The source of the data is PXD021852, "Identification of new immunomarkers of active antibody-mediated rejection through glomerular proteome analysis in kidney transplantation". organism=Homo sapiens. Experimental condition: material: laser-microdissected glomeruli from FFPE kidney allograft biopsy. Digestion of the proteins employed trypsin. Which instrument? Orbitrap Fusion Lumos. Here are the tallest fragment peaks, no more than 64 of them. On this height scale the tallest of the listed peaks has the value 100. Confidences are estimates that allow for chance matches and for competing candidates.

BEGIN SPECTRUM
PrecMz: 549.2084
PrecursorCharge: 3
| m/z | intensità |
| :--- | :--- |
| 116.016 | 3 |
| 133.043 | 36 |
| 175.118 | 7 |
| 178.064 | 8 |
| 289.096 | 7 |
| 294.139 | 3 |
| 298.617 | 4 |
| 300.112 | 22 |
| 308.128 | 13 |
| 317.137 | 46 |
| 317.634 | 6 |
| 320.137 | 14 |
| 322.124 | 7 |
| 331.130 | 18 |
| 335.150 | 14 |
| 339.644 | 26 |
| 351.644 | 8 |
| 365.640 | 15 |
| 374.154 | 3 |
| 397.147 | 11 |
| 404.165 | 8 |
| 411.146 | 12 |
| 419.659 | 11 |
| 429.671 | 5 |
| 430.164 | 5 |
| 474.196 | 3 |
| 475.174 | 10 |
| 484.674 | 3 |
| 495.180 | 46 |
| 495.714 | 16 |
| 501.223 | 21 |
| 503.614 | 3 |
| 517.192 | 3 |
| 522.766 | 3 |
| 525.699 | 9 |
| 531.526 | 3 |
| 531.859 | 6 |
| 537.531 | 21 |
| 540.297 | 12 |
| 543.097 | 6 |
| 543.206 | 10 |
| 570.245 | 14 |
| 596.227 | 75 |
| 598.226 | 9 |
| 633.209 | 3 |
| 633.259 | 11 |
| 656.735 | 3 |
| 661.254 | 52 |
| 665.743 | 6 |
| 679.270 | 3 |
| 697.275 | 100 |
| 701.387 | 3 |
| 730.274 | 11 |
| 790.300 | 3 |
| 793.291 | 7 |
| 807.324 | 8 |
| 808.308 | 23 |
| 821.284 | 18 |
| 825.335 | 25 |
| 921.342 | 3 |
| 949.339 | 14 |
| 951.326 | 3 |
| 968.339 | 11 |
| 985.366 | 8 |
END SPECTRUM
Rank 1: C[Carbamidomethyl]RPSC[Carbamidomethyl]C[Carbamidomethyl]QTTC[Carbamidomethyl]C[Carbamidomethyl]R (near certain)
Chemical formula: C58H100N24O22S5; Calculated monoisotopic mass: 1644.6048 Da; Intensity explained: 71%; Precursor neutral mass: 1644.603 Da; Order not shown by the fragments: C1-R2, P3-S4
Fragment assignments: a1 at 133.043 | y1 at 175.118 | internal C[Carbamidomethyl]Q at 289.096 | y4^2+ at 298.617 | b2-17 at 300.112 | b2 at 317.137 | b5-18^2+ at 322.124 | b5^2+ at 331.130 | y2 at 335.150 | y6-18^2+ at 404.165 | b6^2+ at 411.146 | b7^2+ at 475.174 | y7-17^2+ at 484.674 | y3 at 495.180 | b4 at 501.223 | b8^2+ at 525.699 | p-18^3+ at 543.206 | y4 at 596.227 | internal PSC[Carbamidomethyl]C[Carbamidomethyl]Q at 633.209 | a5 at 633.259 | y10-17^2+ at 656.735 | b5 at 661.254 | y5-18 at 679.270 | y5 at 697.275 | a6 at 793.291 | y6-18 at 807.324 | y6-17 at 808.308 | b6 at 821.284 | y6 at 825.335 | a7 at 921.342 | b7 at 949.339 | y7-17 at 968.339 | y7 at 985.366